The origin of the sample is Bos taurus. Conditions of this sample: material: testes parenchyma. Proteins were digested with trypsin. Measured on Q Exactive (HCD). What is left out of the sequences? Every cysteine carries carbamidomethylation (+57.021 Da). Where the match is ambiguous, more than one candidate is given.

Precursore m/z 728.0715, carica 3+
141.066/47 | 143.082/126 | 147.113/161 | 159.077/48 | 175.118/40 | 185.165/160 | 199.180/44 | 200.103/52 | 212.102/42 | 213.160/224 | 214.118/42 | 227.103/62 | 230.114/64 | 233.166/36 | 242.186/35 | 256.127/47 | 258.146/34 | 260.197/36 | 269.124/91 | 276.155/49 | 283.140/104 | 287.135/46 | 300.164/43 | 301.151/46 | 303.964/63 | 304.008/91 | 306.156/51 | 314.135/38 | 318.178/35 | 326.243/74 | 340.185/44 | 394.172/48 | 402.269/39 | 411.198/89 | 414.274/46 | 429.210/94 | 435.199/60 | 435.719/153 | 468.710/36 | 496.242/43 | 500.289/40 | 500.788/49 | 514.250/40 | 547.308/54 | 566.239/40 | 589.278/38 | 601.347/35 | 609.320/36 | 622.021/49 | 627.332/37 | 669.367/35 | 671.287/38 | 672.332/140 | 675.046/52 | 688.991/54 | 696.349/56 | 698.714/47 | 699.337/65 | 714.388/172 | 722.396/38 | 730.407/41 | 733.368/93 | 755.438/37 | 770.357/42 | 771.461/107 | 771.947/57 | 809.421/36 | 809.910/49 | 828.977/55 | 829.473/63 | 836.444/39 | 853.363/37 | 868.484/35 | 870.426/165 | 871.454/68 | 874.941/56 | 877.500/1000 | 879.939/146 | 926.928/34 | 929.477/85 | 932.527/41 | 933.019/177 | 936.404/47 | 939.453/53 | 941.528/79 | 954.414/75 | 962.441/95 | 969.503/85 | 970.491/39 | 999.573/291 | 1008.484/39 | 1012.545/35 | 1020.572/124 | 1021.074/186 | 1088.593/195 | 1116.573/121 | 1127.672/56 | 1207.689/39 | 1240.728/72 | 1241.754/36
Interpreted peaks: 877.500 is y16^2; 999.573 is y9; 1021.074 is y19^2 M+1; 933.019 is y17-NH3^2; 147.113 is y1; 143.082 is b2; 1020.572 is y19^2; 771.461 is y14^2; 283.140 is b4-H2O; 429.210 is b5; 269.124 is GTQ-H2O internal; 411.198 is b5-H2O; 941.528 is y17^2; 230.114 is AGT internal; 829.473 is y15^2 M+1; 1127.672 is y10; 828.977 is y15^2; 547.308 is y5; 200.103 is b3; 500.788 is y9^2 M+1; 276.155 is y2; 287.135 is GTQ internal; 301.151 is b4; 340.185 is PEL internal; 212.102 is AGT-H2O internal; 932.527 is y17-H2O^2; 500.289 is y9^2; 514.250 is PDTSI internal; 722.396 is prec-NH3^3; 314.135 is PDT internal; 627.332 is PDTSIL internal; 258.146 is y2-H2O
Possible sequences:
- AAGTQPDTSILKPELLSAIEK (0.99)
Error: +1.6 ppm
Share of listed intensity explained: 44%
Bonds covered: 11 of 20
Taxon: Bos taurus
Neutral mass: 2181.193 Da
Order not shown by the fragments: T8-L11, P13-L16, S17-I19